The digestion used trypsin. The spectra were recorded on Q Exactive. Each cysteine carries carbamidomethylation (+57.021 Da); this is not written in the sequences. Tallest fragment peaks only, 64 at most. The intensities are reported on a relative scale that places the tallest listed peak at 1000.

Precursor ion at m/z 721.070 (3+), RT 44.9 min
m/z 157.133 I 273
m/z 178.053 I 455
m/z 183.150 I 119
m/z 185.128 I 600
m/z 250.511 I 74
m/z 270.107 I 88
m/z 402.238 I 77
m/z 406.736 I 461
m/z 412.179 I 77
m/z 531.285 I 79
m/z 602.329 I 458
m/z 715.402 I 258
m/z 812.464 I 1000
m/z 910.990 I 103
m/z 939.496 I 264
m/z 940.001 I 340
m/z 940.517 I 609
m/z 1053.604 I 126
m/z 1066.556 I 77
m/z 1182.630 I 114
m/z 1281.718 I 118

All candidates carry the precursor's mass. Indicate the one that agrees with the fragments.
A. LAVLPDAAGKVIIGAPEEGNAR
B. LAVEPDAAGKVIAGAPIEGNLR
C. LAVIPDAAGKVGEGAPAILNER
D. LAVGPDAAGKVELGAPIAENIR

LAVGPDAAGKVELGAPIAENIR, choice D. Matched ions (b and y): 2 for A, 2 for B, 7 for C and 12 for D.

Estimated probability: 0.99
Annotation:
812.464 → y7
940.517 → y9
185.128 → b2
406.736 → y7++
602.329 → y5
940.001 → y19++ isotope
157.133 → a2
939.496 → y19++
715.402 → y6
1053.604 → y10
1281.718 → y12
1182.630 → y11
910.990 → y18++
270.107 → int(GPD)
531.285 → y4
412.179 → int(PDAAG)